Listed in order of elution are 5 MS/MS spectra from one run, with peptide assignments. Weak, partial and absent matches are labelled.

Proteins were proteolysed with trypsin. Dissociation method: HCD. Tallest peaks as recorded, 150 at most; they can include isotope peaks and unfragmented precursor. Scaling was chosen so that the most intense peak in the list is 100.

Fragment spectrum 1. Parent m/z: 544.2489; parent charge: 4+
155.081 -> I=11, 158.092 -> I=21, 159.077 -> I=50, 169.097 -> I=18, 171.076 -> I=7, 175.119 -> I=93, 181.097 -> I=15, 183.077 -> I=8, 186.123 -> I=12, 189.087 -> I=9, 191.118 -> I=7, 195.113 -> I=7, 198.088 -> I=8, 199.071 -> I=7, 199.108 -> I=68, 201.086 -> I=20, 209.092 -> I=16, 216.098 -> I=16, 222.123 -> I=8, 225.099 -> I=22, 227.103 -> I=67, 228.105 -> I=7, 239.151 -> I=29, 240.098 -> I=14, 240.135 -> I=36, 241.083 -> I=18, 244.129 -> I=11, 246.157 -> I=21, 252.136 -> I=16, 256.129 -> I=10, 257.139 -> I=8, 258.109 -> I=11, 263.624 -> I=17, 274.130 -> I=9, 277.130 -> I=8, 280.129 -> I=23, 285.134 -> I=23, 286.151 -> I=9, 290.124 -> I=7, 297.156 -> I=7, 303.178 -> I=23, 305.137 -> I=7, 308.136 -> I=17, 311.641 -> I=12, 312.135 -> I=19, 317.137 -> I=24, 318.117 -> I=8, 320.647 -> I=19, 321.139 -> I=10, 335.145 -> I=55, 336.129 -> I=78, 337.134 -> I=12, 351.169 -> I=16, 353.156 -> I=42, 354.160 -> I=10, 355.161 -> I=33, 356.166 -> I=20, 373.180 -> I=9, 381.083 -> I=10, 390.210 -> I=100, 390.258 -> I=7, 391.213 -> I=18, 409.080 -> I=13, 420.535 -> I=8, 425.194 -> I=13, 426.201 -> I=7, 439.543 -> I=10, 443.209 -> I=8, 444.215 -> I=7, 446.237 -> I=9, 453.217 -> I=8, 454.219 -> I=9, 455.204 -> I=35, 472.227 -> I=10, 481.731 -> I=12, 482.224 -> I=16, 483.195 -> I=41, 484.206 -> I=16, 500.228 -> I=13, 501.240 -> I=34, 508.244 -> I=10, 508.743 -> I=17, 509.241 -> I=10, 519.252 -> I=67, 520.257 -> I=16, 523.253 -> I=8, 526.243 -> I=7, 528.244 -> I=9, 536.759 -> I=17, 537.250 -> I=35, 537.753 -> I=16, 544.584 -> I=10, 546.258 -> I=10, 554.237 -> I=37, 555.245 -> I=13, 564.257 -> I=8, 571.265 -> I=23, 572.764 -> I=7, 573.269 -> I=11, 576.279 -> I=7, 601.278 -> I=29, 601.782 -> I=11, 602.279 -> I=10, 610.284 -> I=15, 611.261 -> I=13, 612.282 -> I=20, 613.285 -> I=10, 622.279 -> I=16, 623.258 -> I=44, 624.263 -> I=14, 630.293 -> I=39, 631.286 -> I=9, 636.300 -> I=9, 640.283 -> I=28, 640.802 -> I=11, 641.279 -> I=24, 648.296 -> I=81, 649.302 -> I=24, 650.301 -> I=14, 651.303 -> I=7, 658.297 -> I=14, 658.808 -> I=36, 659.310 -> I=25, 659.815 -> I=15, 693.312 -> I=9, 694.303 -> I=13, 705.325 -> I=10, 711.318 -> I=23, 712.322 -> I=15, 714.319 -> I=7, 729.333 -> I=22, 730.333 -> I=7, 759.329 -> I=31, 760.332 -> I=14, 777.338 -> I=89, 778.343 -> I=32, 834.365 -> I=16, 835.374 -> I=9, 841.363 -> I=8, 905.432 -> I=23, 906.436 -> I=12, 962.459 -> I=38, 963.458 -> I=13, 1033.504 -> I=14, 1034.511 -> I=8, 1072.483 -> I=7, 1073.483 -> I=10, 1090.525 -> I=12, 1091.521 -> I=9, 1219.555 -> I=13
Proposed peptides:
1) QSHFASAEPEQK(+57.02)EEESQR (prob. 0.75)
2) none of these (prob. 0.25)
Fragment matches: y3 at 390.210, y1 at 175.119, y6 at 777.338, y5 at 648.296, b3-NH3 at 336.129, internal EP-CO at 199.108, y4 at 519.252, internal EP at 227.103, b3-H2O at 335.145, internal AS at 159.077, b3 at 353.156, b4-NH3 at 483.195, y7 at 962.459, b5-NH3 at 554.237, y10^2 at 658.808, y8-NH3^2 at 537.250, y4-H2O at 501.240, internal PEQ at 355.161, y6 13C at 778.343, y6-H2O at 759.329, y9-H2O^2 at 601.278, b6-H2O at 640.283, y10^2 13C at 659.310, y5 13C at 649.302, y2 at 303.178, b5 at 571.265, b7-H2O at 711.318, internal HF at 285.134, b7 at 729.333, internal SH at 225.099, y1-NH3 at 158.092, internal AE at 201.086, b6-H2O^2 at 320.647, y3 13C at 391.213, y8-H2O^2 at 536.759, y4 13C at 520.257, internal EPEQ at 484.206, internal EP-H2O at 209.092, b2 at 216.098, y8-NH3^2 13C at 537.753, y10^2 13C2 at 659.815, b7-H2O 13C at 712.322, y9^2 at 610.284, internal EQ-H2O at 240.098, y5 13C2 at 650.301, b6 at 658.297, y6-H2O 13C at 760.332, b4 at 500.228, y7 13C at 963.458, y9 at 1219.555, b5-NH3 13C at 555.245, y7^2 at 481.731, b3-NH3 13C at 337.134, internal EQ at 258.109, y9-H2O^2 13C at 601.782, y9-H2O^2 13C2 at 602.279, b6-NH3^2 at 321.139, y10^3 at 439.543, y8-NH3 at 1073.483, b3 13C at 354.160, y3-NH3 at 373.180, y2-NH3 at 286.151, b2-H2O at 198.088, b5-H2O^2 at 277.130, internal AE-H2O at 183.077, internal HF-CO at 257.139, y11-H2O^2 at 714.319, b7 13C at 730.333, b2-NH3 at 199.071, internal EP 13C at 228.105, y5 13C3 at 651.303

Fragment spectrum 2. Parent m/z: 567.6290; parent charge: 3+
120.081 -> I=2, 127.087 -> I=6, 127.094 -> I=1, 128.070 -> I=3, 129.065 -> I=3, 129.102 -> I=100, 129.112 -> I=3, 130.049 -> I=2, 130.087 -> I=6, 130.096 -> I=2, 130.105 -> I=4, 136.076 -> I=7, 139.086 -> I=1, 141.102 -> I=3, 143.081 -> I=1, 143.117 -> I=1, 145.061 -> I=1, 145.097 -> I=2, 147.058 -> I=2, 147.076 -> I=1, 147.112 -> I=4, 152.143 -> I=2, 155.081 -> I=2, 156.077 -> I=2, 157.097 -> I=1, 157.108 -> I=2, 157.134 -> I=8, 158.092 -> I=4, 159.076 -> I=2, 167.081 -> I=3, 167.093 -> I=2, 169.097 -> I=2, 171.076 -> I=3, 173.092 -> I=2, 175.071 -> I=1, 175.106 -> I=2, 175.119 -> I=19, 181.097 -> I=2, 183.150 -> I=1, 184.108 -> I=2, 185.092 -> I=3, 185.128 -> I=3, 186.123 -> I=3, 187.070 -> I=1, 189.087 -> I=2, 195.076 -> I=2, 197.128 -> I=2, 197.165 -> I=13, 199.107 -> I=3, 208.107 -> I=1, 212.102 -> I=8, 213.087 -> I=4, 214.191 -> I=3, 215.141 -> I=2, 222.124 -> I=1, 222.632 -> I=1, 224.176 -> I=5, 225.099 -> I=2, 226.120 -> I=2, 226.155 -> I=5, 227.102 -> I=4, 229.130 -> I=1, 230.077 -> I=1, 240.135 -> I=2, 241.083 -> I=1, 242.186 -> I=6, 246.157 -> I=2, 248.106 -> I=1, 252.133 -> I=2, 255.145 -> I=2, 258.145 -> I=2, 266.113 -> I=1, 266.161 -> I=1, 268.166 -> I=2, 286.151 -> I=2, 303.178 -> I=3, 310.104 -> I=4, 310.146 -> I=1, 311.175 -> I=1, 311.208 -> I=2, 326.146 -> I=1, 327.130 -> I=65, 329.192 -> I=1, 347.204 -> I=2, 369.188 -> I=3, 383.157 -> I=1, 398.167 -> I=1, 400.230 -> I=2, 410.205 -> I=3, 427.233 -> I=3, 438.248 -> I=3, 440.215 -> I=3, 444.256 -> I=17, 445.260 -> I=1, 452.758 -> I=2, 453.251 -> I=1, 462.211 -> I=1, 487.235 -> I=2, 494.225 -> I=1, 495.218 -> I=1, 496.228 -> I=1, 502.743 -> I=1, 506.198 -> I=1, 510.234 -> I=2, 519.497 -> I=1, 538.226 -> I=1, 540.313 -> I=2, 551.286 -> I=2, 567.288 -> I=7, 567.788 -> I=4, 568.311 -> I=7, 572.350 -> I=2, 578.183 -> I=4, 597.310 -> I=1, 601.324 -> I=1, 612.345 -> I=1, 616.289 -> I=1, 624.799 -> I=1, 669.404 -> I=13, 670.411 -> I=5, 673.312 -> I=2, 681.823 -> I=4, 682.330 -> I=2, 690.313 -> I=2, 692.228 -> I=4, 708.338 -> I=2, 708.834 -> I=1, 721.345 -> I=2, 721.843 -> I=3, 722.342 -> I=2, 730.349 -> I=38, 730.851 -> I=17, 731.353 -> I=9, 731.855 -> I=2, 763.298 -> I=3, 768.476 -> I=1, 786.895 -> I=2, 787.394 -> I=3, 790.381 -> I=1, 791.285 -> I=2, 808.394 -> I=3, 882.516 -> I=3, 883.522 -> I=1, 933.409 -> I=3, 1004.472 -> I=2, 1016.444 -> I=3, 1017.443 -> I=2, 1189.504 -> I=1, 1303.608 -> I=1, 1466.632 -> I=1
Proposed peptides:
1) KIPNDNDNVPKPTAR, carrying a sodium ion in place of a proton (+21.982 Da) at an undetermined site (prob. 0.90)
Fragment matches: y13^2 at 730.349, y1 at 175.119, y13^2 13C at 730.851, y4 at 444.256, y6 at 669.404, y13^2 13C2 at 731.353, b2 at 242.186, y6 13C at 670.411, b2-H2O at 224.176, y12^2 at 681.823, internal PND(+21.98)NDN at 692.228, internal PND(+21.98)ND at 578.183, y1-NH3 at 158.092, y14^2 13C at 787.394, y13-NH3^2 at 721.843, b8 at 933.409, y8 at 882.516, a2 at 214.191, y4-NH3 at 427.233, y13^2 13C3 at 731.855, y2 at 246.157, y14^2 at 786.895, y13-NH3^2 13C at 722.342, y5 at 572.350, y1-H2O at 157.108, y12^2 13C at 682.330, y12-NH3^2 at 673.312, y13^3 at 487.235, y13-H2O^2 at 721.345, y3 at 347.204, y4 13C at 445.260, y2-NH3 at 229.130, y8 13C at 883.522, y7 at 768.476, y4^2 at 222.632, y11^2 at 624.799, y3-H2O at 329.192, y11-NH3^2 at 616.289

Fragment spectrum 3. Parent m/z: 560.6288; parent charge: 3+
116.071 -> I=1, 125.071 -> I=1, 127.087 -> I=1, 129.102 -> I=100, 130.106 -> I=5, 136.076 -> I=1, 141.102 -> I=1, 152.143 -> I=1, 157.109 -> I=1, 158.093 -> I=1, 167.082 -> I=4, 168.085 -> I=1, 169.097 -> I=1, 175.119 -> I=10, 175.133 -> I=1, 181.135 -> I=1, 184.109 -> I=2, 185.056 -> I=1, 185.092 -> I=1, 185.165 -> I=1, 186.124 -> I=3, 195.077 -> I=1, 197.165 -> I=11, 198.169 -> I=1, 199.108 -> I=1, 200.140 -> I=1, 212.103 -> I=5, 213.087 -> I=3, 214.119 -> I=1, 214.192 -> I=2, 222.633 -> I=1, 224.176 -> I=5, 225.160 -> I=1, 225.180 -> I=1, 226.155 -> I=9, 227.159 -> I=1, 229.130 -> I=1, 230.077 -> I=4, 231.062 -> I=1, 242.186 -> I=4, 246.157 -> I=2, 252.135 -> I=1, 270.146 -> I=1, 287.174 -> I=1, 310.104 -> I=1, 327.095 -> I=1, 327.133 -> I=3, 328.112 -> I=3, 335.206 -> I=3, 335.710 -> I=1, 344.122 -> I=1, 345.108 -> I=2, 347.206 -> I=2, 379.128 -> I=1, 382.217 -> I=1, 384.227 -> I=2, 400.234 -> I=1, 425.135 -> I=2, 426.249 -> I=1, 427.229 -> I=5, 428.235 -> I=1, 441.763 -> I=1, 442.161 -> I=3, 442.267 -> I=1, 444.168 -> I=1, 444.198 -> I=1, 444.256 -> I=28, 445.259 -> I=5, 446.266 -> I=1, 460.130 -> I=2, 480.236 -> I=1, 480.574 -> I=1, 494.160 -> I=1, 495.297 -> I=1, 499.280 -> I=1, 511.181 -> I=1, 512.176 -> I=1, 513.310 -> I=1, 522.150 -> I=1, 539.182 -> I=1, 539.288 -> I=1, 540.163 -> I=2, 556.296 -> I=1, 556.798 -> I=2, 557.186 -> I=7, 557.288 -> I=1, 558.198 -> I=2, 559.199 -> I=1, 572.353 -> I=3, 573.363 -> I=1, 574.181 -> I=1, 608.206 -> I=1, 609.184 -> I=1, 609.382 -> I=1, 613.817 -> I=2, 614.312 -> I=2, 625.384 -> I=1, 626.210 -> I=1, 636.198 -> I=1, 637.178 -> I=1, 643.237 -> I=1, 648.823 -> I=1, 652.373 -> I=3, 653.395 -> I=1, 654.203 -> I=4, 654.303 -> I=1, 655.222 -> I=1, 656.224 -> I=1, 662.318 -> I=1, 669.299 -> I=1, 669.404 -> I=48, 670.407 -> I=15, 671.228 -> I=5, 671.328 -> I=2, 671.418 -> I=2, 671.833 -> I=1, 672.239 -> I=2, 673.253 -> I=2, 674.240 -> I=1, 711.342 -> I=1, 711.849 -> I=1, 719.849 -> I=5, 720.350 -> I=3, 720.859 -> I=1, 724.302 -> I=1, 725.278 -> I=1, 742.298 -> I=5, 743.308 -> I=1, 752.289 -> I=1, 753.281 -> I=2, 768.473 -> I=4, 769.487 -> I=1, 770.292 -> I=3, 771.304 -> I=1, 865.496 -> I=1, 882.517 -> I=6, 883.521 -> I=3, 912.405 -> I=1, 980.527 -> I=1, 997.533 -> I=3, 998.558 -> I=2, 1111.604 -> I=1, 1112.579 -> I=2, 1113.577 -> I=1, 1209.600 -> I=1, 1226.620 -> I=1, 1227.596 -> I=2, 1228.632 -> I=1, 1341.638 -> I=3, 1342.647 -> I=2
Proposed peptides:
1) KIPNDN(+0.98)DNVPKPTAR (prob. 0.75)
2) KIPN(+0.98)DNDNVPKPTAR (prob. 0.25)
The site of the modification is ambiguous.
Fragment matches (top candidate): y6 at 669.404, y4 at 444.256, y6 13C at 670.407, y1 at 175.119, internal PK at 226.155, internal PNDN(+0.98)D at 557.186, y8 at 882.517, y13^2 at 719.849, b2-H2O at 224.176, y4-NH3 at 427.229, y4 13C at 445.259, internal PN at 212.103, internal PNDN(+0.98)DN at 671.228, y7 at 768.473, internal ND at 230.077, b2 at 242.186, y6^2 at 335.206, y12 at 1341.638, y5 at 572.353, y13^2 13C at 720.350, y9 at 997.533, y6-NH3 at 652.373, internal PND at 327.133, y8 13C at 883.521, internal NDN(+0.98)D at 460.130, y12^2 at 671.328, y11 at 1227.596, y12 13C at 1342.647, y10 at 1112.579, internal PN-CO at 184.109, y2 at 246.157, y3 at 347.206, a2 at 214.192, y4-H2O at 426.249, y4^2 at 222.633, y1-NH3 at 158.093, y2-NH3 at 229.130, y13-NH3^2 at 711.342, b8 at 912.405, internal PT at 199.108, y13-NH3^2 13C at 711.849, y8-NH3 at 865.496, y9^2 at 499.280, b2-NH3 at 225.160, internal DN(+0.98) at 231.062, internal PK 13C at 227.159, y12^2 13C at 671.833, y4 13C2 at 446.266, y10 13C at 1113.577, y13^3 at 480.236, internal PTA-H2O at 252.135, y13^3 13C at 480.574, internal PTA at 270.146, y8^2 at 441.763, y1-H2O at 157.109, y12-H2O^2 at 662.318, y6^2 13C at 335.710, y4-NH3^2 at 214.119, b2-H2O 13C at 225.180, y4-NH3 13C at 428.235, y8^2 13C at 442.267

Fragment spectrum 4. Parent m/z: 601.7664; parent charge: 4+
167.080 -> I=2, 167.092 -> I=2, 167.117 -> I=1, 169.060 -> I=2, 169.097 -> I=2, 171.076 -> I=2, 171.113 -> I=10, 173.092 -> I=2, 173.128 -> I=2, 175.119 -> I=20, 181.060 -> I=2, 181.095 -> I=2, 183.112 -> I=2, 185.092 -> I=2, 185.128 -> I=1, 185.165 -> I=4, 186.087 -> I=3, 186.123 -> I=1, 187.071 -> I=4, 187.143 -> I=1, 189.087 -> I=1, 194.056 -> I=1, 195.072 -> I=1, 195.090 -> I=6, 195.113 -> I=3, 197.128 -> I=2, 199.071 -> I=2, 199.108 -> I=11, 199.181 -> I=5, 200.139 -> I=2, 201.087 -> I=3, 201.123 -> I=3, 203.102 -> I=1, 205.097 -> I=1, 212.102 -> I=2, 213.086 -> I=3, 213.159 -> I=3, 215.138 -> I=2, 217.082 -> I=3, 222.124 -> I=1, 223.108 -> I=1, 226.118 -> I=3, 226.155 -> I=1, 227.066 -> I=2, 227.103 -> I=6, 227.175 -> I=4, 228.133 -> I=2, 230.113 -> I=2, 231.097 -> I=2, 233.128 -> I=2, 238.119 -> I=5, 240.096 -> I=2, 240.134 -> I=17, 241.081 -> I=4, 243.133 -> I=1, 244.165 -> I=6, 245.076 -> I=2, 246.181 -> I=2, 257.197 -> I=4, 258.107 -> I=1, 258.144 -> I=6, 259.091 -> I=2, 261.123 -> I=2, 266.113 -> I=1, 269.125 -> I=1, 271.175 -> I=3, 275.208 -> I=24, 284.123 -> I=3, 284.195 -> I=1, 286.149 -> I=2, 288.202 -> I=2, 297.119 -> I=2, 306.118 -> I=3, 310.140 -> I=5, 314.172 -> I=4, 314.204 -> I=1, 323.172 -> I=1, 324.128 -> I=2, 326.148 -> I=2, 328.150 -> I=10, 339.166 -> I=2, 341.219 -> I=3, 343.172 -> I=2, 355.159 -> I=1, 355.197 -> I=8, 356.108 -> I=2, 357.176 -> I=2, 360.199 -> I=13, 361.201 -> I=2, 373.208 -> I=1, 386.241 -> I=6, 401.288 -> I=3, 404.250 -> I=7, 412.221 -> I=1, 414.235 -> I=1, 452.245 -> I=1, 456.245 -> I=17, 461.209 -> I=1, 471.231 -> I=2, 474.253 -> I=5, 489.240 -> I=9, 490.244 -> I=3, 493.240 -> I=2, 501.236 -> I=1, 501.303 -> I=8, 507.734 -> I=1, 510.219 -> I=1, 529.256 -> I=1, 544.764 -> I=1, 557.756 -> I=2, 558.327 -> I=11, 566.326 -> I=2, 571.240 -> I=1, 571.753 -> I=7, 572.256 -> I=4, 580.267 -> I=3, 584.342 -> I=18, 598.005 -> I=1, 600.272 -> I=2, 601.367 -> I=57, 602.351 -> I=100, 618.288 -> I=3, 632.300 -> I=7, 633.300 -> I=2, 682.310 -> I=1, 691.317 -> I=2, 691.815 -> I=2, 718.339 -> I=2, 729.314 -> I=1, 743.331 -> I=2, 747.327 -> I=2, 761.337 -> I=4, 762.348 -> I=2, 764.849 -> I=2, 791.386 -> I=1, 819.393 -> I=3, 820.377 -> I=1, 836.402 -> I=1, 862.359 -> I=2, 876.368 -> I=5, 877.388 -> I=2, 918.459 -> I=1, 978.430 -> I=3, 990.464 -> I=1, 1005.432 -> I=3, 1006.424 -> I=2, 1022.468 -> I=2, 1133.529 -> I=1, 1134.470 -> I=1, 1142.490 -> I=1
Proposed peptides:
1) HGEWRPSYEKEEDEE(+14.02)EGQR (prob. 0.75)
2) HGEWRPSYEKEEDE(+14.02)EEGQR (prob. 0.15)
The site of the modification is ambiguous.
Fragment matches (top candidate): y1 at 175.119, y3 at 360.199, y4 at 489.240, y5 at 632.300, b9^2 at 571.753, b2 at 195.090, y7 at 876.368, b9^2 13C at 572.256, y6 at 761.337, y4 13C at 490.244, b3-H2O at 306.118, y5 13C at 633.300, y4-H2O at 471.231, b11-H2O^2 at 691.317, a2 at 167.092, y3-NH3 at 343.172, y2-NH3 at 286.149, y3 13C at 361.201, b3 at 324.128, y6-H2O at 743.331, b11-H2O^2 13C at 691.815, b12^2 at 764.849, b9 at 1142.490

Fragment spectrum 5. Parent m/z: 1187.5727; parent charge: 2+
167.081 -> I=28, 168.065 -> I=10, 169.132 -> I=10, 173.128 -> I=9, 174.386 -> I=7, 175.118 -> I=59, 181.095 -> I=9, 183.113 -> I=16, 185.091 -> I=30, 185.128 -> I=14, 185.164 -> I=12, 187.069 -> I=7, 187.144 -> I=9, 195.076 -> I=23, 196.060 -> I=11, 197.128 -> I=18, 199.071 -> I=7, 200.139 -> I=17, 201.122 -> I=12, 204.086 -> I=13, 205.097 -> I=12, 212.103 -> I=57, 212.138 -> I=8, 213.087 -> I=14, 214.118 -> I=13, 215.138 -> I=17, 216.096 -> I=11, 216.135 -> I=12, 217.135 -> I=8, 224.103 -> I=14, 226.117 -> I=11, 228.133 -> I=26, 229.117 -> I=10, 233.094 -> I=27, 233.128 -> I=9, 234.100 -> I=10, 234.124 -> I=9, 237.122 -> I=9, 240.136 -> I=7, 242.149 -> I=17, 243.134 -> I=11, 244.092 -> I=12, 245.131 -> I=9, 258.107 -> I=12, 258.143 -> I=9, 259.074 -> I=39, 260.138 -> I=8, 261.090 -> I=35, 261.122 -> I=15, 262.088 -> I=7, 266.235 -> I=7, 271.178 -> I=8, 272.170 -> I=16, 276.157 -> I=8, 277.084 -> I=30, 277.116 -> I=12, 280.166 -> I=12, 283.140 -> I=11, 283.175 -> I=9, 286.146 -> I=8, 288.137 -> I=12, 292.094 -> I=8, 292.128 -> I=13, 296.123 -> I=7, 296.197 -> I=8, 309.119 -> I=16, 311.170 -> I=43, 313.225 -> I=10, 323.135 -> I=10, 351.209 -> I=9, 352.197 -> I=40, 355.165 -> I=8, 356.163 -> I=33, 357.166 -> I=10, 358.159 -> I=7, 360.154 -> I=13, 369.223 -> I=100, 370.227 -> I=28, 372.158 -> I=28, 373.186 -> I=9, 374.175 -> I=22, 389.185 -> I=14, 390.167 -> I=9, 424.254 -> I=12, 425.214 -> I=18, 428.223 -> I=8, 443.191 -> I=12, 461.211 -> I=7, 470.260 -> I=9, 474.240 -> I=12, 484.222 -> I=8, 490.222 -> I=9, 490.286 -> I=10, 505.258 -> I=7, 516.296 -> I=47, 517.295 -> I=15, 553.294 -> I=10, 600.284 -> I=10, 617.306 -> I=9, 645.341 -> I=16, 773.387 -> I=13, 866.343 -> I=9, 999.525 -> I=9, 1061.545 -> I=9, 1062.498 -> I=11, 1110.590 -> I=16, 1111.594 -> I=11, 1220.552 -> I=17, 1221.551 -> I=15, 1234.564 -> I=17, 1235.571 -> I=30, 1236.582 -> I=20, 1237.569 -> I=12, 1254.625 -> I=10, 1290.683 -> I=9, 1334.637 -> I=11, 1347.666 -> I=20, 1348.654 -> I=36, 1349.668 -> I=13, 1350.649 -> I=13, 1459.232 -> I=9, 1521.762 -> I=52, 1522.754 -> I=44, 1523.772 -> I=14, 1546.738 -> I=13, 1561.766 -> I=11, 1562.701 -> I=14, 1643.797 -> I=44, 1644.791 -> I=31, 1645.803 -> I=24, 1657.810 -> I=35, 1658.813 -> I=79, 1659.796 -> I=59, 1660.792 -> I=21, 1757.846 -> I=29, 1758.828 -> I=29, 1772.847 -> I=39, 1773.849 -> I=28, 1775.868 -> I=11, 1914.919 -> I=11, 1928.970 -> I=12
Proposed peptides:
1) EM(+15.99)LAGVNPNVIC(+71.04)C(+57.02)LQEFPPR (prob. 0.75)
2) none of these (prob. 0.25)
Fragment matches: y3 at 369.223, y1 at 175.118, y4 at 516.296, y13 at 1643.797, internal VNP at 311.170, y3-NH3 at 352.197, b2-H2O at 259.074, y13 13C at 1644.791, b2 at 277.084, y14 at 1757.846, y3 13C at 370.227, b3-H2O at 372.158, internal AGV at 228.133, y13 13C2 at 1645.803, internal VNPN at 425.214, internal LAG at 242.149, y9 at 1220.552, y2 at 272.170, y5 at 645.341, y9 13C at 1221.551, y4 13C at 517.295, internal M(+15.99)LAG at 389.185, b2-CH4SO at 213.087, y6 at 773.387, y12 at 1546.738, internal PNVI at 424.254, b4-H2O at 443.191, b6-CH4SO at 553.294, b3 at 390.167